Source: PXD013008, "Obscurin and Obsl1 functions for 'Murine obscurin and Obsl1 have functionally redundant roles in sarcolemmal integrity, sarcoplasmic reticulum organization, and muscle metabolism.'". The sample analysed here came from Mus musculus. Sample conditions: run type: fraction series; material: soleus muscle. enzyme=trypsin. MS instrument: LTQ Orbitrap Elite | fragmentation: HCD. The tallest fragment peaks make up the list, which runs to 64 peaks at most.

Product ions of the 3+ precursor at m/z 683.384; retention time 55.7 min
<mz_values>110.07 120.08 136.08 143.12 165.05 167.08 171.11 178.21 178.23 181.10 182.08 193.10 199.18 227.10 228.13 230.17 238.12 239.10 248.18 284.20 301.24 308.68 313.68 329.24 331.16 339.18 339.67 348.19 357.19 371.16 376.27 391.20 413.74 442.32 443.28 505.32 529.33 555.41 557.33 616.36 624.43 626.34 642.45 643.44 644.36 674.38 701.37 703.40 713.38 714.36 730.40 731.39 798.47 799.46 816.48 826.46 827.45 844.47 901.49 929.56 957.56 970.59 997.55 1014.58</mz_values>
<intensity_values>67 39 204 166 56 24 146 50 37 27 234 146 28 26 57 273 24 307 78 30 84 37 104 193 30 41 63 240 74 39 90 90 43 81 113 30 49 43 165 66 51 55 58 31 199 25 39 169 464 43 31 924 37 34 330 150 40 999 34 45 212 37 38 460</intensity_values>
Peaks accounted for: 329.24: b_1 +(+229.16)-V | 443.28: b_2 +N | 557.33: b_3 +N | 644.36: b_4 +S | 731.39: b_5 +S | 844.47: b_6 +L | 957.56: b_7 +I | 1014.58: b_8 +G | 626.34: b_4-H2O | 713.38: b_5-H2O | 714.36: b_5-NH3 | 826.46: b_6-H2O | 827.45: b_6-NH3 | 997.55: b_8-NH3 | 301.24: a_1 | 529.33: a_3 | 616.36: a_4 | 703.40: a_5 | 816.48: a_6 | 929.56: a_7 | 143.12: internal IG-CO | 171.11: internal IG | 284.20: internal LIG | 331.16: internal TQT | 136.08: imm Y | 230.17: whole tag
Interpretation: (+229.16)-VNNSSLIGVGYTQTLRP
Assignment confidence: 0.99
Competing matches: n/a
PTMs: a TMT 6/10/11-plex tag on the N-terminus
Intensity explained: 69%
Bond coverage: 8 of 16
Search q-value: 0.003
Species: Mus musculus
Peptide ends: one end was not made by the enzyme